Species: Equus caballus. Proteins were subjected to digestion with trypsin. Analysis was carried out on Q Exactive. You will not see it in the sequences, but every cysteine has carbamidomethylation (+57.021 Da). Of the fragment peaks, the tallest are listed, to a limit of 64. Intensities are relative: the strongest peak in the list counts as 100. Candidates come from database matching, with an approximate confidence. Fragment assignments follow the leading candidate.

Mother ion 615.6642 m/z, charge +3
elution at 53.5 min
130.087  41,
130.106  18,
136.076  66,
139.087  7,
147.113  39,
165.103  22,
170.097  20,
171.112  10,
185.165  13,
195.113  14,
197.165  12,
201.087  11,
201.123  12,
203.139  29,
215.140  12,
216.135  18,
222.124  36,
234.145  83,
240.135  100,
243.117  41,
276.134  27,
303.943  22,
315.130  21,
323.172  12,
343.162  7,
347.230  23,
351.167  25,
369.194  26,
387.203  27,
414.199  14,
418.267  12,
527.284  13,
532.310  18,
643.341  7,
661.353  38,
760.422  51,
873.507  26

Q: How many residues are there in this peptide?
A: 16 amino acid residues.

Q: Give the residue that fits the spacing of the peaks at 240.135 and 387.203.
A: The separation is 147.068, consistent with phenylalanine (F) at residue mass 147.068.

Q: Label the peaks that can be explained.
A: 147.113 -> y1+; 234.145 -> y2+; 347.230 -> y3+; 418.267 -> y4+; 532.310 -> y5+; 661.353 -> y6+; 760.422 -> y7+; 873.507 -> y8+; 240.135 -> b2+; 387.203 -> b3+; 130.087 -> y1-NH3+; 216.135 -> y2-H2O+; 201.123 -> y4-NH3++; 643.341 -> y6-H2O+; 222.124 -> b2-H2O+; 369.194 -> b3-H2O+; 201.087 -> int(EA); 276.134 -> int(FQ); 315.130 -> int(ENA); 343.162 -> int(VEN); 414.199 -> int(VENA)

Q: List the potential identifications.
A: (-17.03)-QKFQEAEKLVENALSK (firm)